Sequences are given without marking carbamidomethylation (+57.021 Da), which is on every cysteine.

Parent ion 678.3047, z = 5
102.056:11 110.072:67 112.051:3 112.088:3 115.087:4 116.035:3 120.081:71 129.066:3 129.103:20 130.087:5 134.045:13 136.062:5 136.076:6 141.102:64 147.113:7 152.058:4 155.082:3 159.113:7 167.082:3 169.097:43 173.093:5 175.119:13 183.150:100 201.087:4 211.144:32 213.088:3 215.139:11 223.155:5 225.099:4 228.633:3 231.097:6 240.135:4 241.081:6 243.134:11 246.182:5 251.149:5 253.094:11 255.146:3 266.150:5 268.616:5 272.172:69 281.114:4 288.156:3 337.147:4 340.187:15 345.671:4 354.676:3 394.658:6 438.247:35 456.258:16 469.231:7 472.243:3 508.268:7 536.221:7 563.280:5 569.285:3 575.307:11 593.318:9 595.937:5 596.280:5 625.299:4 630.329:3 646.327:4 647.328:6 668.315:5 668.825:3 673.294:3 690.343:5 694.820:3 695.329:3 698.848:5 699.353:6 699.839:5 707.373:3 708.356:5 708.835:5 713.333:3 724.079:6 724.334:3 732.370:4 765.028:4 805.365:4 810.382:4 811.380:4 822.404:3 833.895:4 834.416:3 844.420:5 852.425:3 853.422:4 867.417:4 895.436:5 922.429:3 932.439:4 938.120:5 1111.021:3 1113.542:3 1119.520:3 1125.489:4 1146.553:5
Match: no reliable match
Observed mass: 3386.487 Da

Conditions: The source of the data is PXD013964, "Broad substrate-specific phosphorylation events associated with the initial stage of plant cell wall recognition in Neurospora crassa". The sample originates from Neurospora crassa. Note that the instrument was Q Exactive.